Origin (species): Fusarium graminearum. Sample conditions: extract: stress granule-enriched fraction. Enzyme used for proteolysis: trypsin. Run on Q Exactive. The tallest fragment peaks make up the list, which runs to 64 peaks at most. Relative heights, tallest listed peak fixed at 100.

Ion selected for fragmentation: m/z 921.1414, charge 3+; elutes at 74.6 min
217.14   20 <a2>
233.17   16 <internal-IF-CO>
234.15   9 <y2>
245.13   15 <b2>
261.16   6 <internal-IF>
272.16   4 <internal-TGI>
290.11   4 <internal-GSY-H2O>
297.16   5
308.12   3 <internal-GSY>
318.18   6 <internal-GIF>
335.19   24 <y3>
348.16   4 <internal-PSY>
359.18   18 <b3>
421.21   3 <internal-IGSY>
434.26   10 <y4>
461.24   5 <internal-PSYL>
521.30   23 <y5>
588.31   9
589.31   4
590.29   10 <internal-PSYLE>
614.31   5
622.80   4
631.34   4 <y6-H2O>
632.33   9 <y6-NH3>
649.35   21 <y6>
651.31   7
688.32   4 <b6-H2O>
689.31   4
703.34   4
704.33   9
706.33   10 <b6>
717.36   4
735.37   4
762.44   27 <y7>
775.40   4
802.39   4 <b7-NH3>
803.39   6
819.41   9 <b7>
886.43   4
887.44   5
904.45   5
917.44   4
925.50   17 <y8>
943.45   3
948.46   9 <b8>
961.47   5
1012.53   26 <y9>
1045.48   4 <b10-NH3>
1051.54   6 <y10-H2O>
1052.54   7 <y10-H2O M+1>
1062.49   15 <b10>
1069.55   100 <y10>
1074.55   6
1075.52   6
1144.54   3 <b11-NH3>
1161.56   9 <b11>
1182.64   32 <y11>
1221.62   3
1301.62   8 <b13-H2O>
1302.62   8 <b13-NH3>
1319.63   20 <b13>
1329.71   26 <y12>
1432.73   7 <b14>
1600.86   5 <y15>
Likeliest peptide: MLNPSYLEGGVTGIFIGSYLQSVTSK (prob. 0.99)
Mods: none
Monoisotopic mass: 2760.4044 Da
Error: -0.7 ppm
Protein: Translocase of outer membrane 40 kDa subunit (FUG_LOCUS421448, A0A2H3HET7)
Residues: 163-188
Protein's organism: Gibberella zeae
Precursor neutral mass: 2760.402 Da
Order not fixed by the main ion series: M1-L2, P4-Y6, T12-G13, S25-K26